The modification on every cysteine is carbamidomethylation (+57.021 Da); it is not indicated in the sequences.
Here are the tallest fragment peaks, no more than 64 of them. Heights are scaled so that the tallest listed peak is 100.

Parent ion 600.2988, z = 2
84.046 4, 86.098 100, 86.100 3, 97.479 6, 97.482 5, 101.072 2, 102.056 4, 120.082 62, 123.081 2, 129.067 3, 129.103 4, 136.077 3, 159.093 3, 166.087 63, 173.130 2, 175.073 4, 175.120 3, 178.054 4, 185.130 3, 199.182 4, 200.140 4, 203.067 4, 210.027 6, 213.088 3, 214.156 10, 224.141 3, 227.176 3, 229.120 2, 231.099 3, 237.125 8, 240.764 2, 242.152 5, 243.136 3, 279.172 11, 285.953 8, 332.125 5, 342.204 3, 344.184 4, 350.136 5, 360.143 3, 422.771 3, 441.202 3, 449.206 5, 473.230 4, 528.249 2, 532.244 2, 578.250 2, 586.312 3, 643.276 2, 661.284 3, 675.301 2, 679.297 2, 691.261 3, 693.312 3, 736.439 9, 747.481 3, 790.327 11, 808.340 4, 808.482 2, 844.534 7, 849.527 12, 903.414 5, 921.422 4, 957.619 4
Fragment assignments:
166.087: y1 +F
279.172: y2 +I
203.067: b2 +DS
350.136: b3 +F
449.206: b4 +V
578.250: b5 +E
679.297: b6 +T
808.340: b7 +E
921.422: b8 +L
332.125: b3-H2O
661.284: b6-H2O
790.327: b7-H2O
903.414: b8-H2O
175.073: a2
199.182: internal LI-CO
213.088: internal ET-H2O
227.176: internal LI
229.120: internal VE
231.099: internal ET
243.136: internal EL
344.184: internal TEL
360.143: internal ETE
473.230: internal ETEL
84.046: immonium E-H2O
86.098: immonium L/I
102.056: immonium E
120.082: immonium F
Best candidate: DSFVETELIF
Probability correct: 99%
Runners-up: none close
Chemical formula: C56H82N10O19 | Monoisotopic mass: 1198.5758 Da | Mass error: +6.1 ppm | Share of listed intensity explained: 68% | Backbone bonds with an ion: 8 of 9

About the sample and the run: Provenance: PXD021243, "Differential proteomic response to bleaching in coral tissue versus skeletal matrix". The study compares how the proteome of coral tissue and skeletal matrix of Montipora capitata responds to thermal bleaching. Colonies were split into clonal halves kept at ambient (about 25 °C) or raised (about 30 °C) temperature. The runs deposited here are skeletal matrix samples from non-bleached corals. Conditions of this sample: organism: Montipora capitata; material: skeletal matrix; treatment: non-bleached. The digesting enzyme was trypsin. MS instrument: Q Exactive | fragmentation: HCD.